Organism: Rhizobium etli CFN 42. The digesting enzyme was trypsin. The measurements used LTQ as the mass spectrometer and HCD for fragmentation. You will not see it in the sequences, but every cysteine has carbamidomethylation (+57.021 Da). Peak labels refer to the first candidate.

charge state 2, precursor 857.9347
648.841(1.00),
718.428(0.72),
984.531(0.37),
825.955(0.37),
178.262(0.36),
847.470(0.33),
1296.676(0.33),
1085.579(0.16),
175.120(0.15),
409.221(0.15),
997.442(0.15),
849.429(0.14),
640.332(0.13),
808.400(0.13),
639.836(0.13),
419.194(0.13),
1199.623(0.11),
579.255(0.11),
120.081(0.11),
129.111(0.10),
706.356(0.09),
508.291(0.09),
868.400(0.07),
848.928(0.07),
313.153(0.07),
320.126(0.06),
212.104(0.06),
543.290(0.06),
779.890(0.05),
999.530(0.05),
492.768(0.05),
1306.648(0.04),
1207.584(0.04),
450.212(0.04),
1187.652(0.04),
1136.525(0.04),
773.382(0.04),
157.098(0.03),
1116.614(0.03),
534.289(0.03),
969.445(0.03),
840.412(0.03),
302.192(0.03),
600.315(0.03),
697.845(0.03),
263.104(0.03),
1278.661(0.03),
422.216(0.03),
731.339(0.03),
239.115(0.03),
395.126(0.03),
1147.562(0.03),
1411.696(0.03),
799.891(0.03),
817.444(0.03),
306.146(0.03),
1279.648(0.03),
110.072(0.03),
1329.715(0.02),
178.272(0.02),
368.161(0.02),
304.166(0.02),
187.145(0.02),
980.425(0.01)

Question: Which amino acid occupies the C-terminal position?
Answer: Arginine, symbol R.

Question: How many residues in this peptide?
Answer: 15 residues long.

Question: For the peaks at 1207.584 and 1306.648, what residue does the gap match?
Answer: Difference 99.064, in line with valine (V) (residue mass 99.068).

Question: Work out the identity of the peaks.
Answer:
175.12,y(1)
409.22,y(3)
508.29,y(4)
718.43,y(6)
847.47,y(7)
984.53,y(8)
492.77,y(8) 2+
1085.58,y(9)
543.29,y(9) 2+
1199.62,y(10)
600.32,y(10) 2+
1296.68,y(11)
648.84,y(11) 2+
1411.70,y(12)
706.36,y(12) 2+
779.89,y(13) 2+
808.40,y(14) 2+
157.10,b(2)
304.17,b(3)
419.19,b(4)
731.34,b(7)
868.40,b(8)
997.44,b(9)
1207.58,b(11)
1306.65,b(12)
534.29,y(9)-H2O 2+
1278.66,y(11)-H2O
1279.65,y(11)-NH3
639.84,y(11)-H2O 2+
640.33,y(11)-NH3 2+
697.85,y(12)-NH3 2+
799.89,y(14)-NH3 2+
969.45,a(9)
848.93,parent-H2O 2+
849.43,parent-NH3 2+
212.10,int. PN
239.12,int. TH
263.10,int. FD
313.15,int. PNT
320.13,int. GFD
368.16,int. THE
450.21,int. PNTH
579.26,int. PNTHE
110.07,imm(H)
120.08,imm(F)

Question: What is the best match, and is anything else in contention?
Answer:
- VGFDPNTHEPIVSFR: 99%

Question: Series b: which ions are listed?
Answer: b2, b3, b4, b7, b8, b9, b11 and b12.

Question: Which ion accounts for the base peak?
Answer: m/z 648.841 is due to y(11) 2+, that is, the last 11 residues (PNTHEPIVSFR), charge 2+.